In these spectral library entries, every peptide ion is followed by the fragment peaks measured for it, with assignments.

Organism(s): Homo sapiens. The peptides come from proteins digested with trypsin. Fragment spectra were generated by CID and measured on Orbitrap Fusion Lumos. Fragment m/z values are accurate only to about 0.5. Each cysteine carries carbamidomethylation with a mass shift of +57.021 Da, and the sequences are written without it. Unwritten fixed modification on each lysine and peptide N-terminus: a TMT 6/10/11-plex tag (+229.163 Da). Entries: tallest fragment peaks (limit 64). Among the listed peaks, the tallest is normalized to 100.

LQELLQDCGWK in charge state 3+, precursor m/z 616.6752
230.18,2%;
242.09,3%;
244.03,5%;
276.06,2%;
357.20,8% "b4^2";
359.20,2%;
375.34,3%;
376.26,100% "y1";
377.24,7% "y1 iso1";
381.81,2%;
390.32,9% "y4^2";
404.16,4%;
413.83,23% "b5^2";
447.74,15% "y5^2";
471.27,3% "b2";
477.90,12% "b6^2";
491.23,3%;
502.84,5% "y6-18^2";
511.82,20% "y6^2";
519.16,4%;
526.32,4% "b7-18^2";
535.36,21% "b7^2";
543.91,11%;
562.35,28% "y2";
563.36,5% "y2 iso1";
568.39,7% "y7^2";
569.87,5%;
571.64,3%;
572.75,2%;
580.39,8%;
585.55,2%;
589.52,2%;
598.42,23%;
599.55,2%;
600.40,9% "b3";
601.37,3%;
602.19,2%;
604.91,8%;
607.85,4%;
641.37,2%;
643.77,9% "b9^2";
644.50,2%;
647.20,3%;
654.30,2%;
713.49,34% "b4";
714.44,6% "b4 iso1";
722.96,31%;
728.00,10% "b10-18^2";
737.05,66% "b10^2";
779.38,10% "y4";
780.33,2% "y4 iso1";
826.52,36% "b5";
827.51,7% "b5 iso1";
894.42,14% "y5";
895.39,3% "y5 iso1";
924.67,2%;
954.55,19% "b6";
955.55,5% "b6 iso1";
1022.44,3% "y6";
1069.57,7% "b7";
1070.51,2% "b7 iso1";
1229.62,2% "b8";
1286.62,12% "b9";
1287.63,3% "b9 iso1"
ID confidence: 99%

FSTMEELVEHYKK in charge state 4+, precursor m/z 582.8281
230.14,4%;
259.08,3%;
304.11,5%;
345.24,20%;
367.34,21% "y2^2";
376.23,11% "y1";
382.32,9%;
388.36,6%;
413.27,5%;
421.37,13% "y6^3";
448.87,64% "y3^2";
451.15,8%;
452.18,5%;
459.03,31% "y7^3";
468.81,4% "b6-18^2";
476.71,7%;
477.84,16% "b6^2";
479.19,4%;
496.14,13%;
502.11,15% "y8^3";
517.40,100% "y4^2";
525.66,5%;
533.16,17%;
534.34,11%;
539.17,5%;
545.08,9% "y9^3";
547.06,6%;
561.30,4%;
564.42,5%;
565.26,14% "b3";
566.32,6% "b3 iso1";
567.29,3%;
571.08,3%;
571.92,7%;
572.97,43%;
573.93,24%;
631.36,63% "y6^2";
631.98,17%;
651.64,9% "y12^3 or b12^3";
657.58,6%;
678.54,5%;
688.07,24% "y7^2";
696.27,19% "b4";
697.24,6% "b4 iso1";
702.95,4%;
713.39,6%;
714.43,9%;
716.97,12% "b10^2";
724.31,13%;
725.22,11%;
735.53,4%;
743.59,4% "y8-18^2";
752.57,17% "y8^2";
798.54,6% "b11^2";
817.07,8% "y9^2";
825.42,21% "b5";
860.44,4%;
861.45,10%;
954.43,44% "b6";
955.35,14% "b6 iso1";
1067.50,17% "b7";
1068.45,5% "b7 iso1";
1166.49,5% "b8";
1295.57,6% "b9"
ID confidence: 99%